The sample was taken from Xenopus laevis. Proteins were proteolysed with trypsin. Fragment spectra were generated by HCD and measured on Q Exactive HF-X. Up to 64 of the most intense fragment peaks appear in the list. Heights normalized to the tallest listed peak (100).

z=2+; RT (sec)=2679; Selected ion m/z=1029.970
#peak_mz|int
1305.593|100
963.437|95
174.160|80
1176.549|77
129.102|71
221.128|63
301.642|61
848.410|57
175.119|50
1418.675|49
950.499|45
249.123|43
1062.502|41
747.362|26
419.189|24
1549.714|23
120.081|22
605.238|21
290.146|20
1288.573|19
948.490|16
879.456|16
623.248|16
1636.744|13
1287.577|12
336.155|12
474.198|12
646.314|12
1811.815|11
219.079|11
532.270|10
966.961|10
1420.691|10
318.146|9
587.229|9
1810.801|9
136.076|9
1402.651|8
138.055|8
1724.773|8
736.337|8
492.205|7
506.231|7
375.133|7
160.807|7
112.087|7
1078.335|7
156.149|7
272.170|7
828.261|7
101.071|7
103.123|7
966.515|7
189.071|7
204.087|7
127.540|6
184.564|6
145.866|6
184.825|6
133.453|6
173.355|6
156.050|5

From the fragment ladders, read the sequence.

For the precursor at m/z 1029.970 in charge state 2+, the neutral mass is 2057.925 Da.

y series, read from the C-terminus, beginning at water plus a proton (19.018):
y1 175.119: +156.101 = R
y2 290.146: +115.027 = D
y3 419.189: +129.043 = E
y4 532.270: +113.081 = L/I
y5 646.314: +114.044 = N
y6 747.362: +101.048 = T
y7 848.410: +101.048 = T
y8 963.437: +115.027 = D
y9 1062.502: +99.065 = V
y10 1176.549: +114.047 = N
y11 1305.593: +129.044 = E
y12 1418.675: +113.082 = L/I
y13 1549.714: +131.039 = M
y14 1636.744: +87.030 = S
y16 1810.801: +174.057 = a gap consistent with S + S
What remains between the final y ion and the whole peptide (MH+)? 248.13 = perhaps F + T (order unknown)

The b series is read from the N-terminus and starts from a proton (1.007):
b2 249.123: +248.116 = perhaps F + T (order unknown)
b3 336.155: +87.032 = S

The complement of y 1636.744 lies 87.04 from b 336.155: S

So far the sequence reads [248.116 Da]SSSMLENVDTTNLEDR, with masses in place of the unread parts. L stands for leucine or isoleucine, which have the same mass.

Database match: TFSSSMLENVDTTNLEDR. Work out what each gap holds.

Gap 248.116 -> TF (248.116)
Its calculated mass is 2057.921 Da, and the precursor gives 2057.925.

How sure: secure, 99%
Fragment matches:
* 1305.593 = y11
* 963.437 = y8
* 1176.549 = y10
* 221.128 = a2
* 848.410 = y7
* 175.119 = y1
* 1418.675 = y12
* 249.123 = b2
* 1062.502 = y9
* 747.362 = y6
* 419.189 = y3
* 1549.714 = y13
* 120.081 = imm F
* 290.146 = y2
* 1288.573 = y11-NH3
* 623.248 = b6-H2O
* 1636.744 = y14
* 1287.577 = y11-H2O
* 336.155 = b3
* 646.314 = y5
* 1811.815 = y16 isotope
* 219.079 = int. SM
* 532.270 = y4
* 318.146 = b3-H2O
* 1810.801 = y16
* 736.337 = b7-H2O
* 492.205 = b5-H2O
* 112.087 = imm R-NH3